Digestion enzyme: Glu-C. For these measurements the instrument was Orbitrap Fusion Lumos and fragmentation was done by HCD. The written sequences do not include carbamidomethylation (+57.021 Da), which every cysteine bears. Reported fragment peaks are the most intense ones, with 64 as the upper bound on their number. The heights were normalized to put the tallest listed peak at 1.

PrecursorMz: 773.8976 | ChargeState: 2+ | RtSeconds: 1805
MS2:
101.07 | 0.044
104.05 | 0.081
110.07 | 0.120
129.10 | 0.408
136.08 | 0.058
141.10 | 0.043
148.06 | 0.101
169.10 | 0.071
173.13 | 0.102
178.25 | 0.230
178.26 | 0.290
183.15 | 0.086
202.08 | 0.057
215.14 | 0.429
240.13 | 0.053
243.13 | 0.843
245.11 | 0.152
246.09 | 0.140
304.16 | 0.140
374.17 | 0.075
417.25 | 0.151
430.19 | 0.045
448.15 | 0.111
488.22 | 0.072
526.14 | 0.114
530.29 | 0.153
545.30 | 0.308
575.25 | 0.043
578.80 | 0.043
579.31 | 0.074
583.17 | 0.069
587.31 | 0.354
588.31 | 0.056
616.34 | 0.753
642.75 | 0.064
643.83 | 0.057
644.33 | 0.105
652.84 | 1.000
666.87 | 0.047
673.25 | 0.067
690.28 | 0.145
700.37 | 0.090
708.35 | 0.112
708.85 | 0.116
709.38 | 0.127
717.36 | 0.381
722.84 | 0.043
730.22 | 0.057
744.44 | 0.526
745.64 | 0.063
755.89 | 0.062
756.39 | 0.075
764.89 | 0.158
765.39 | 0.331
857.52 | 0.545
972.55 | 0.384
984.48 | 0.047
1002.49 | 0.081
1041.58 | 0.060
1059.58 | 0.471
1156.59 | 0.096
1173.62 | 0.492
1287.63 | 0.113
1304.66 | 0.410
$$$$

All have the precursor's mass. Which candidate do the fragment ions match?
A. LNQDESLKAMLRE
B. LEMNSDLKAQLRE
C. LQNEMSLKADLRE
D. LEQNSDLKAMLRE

B = LEMNSDLKAQLRE.

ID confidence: near certain, 99%
Ion assignments: 101.07 -> immonium Q, 104.05 -> immonium M, 148.06 -> y1, 202.08 -> internal NS, 215.14 -> a2, 243.13 -> b2, 246.09 -> internal MN, 304.16 -> y2, 374.17 -> b3, 417.25 -> y3, 430.19 -> internal NSDL, 448.15 -> internal MNSD, 488.22 -> b4, 530.29 -> y9++, 545.30 -> y4, 575.25 -> b5, 578.80 -> y10-NH3++, 587.31 -> y10++, 616.34 -> y5, 643.83 -> y11-H2O++, 644.33 -> y11-NH3++, 652.84 -> y11++, 673.25 -> b6-NH3, 690.28 -> b6, 700.37 -> b12++, 708.35 -> y12-H2O++, 708.85 -> y12-H2O++ isotope, 717.36 -> y12++, 744.44 -> y6, 764.89 -> prec-H2O++, 765.39 -> prec-NH3++, 857.52 -> y7, 972.55 -> y8, 984.48 -> b9-H2O, 1002.49 -> b9, 1041.58 -> y9-H2O, 1059.58 -> y9, 1156.59 -> y10-NH3, 1173.62 -> y10, 1287.63 -> y11-NH3, 1304.66 -> y11